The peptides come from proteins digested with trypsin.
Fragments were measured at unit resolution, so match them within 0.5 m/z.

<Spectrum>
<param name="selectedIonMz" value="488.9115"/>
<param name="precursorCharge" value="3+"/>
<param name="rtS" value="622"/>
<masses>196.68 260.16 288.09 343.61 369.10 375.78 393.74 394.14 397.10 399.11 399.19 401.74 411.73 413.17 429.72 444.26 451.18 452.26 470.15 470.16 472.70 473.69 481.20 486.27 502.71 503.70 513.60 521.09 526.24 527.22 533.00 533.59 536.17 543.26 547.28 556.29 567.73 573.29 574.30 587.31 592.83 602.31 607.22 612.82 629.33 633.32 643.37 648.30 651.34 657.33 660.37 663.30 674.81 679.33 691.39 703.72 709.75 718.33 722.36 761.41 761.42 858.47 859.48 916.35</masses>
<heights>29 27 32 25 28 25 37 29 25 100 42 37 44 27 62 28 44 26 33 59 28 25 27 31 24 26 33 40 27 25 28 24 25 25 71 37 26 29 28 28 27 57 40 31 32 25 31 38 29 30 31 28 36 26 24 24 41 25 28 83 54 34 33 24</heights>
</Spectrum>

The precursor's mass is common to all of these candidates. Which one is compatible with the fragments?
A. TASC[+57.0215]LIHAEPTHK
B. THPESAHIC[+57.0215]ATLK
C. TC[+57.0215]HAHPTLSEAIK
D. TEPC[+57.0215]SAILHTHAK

Option: C; peptide: TC[+57.0215]HAHPTLSEAIK.

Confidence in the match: 99%
Fragment annotation:
260.16,y2
547.28,y5
660.37,y6
761.41,y7
858.47,y8
429.72,y8 2+
602.31,y11 2+
399.11,b3
470.16,b4
607.22,b5
503.70,b9 2+
567.73,b10 2+
343.61,b6-H2O 2+
394.14,b7-H2O 2+